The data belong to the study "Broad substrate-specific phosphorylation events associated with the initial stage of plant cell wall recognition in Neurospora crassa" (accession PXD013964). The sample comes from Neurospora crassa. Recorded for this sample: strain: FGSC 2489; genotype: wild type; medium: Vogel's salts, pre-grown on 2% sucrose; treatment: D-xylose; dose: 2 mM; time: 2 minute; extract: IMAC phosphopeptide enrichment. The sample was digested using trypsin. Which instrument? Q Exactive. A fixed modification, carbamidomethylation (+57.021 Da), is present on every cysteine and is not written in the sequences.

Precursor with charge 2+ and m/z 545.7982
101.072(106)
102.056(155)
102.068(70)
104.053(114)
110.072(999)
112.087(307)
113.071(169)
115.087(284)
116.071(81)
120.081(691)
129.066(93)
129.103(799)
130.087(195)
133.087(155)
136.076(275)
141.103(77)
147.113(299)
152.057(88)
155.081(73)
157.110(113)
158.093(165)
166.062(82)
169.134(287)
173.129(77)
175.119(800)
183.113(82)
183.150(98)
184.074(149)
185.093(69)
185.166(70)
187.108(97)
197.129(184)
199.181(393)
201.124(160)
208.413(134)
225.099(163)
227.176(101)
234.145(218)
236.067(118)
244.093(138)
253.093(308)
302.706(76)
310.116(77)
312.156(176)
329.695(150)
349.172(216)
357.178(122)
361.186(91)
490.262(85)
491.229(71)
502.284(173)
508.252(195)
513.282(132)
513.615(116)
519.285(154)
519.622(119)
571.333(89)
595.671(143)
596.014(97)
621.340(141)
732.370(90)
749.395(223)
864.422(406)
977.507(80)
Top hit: ILDQLFGER
Conf.: 99%
Formula: C49H79N13O15
Calculated monoisotopic mass: 1089.5819 Da
Precursor mass error: -0.0 ppm
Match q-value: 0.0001
Protein: Sulfite reductase [NADPH] subunit beta (cys-4, Q7S8U6)
Protein positions: 478-486
Protein's organism: Neurospora crassa
Measured neutral mass: 1089.582 Da
Order taken from the database: G7-E8
Matched peaks:
imm. Q	101.072
imm. E	102.056
imm. R-NH3	112.087
imm. F	120.081
y1-H2O	157.110
y1-NH3	158.093
y1	175.119
a2	199.181
b2	227.176
internal LDQ	357.178
y3	361.186
y4-NH3	491.229
y4	508.252
y5	621.340
y6-NH3	732.370
y6	749.395
y7	864.422
y8	977.507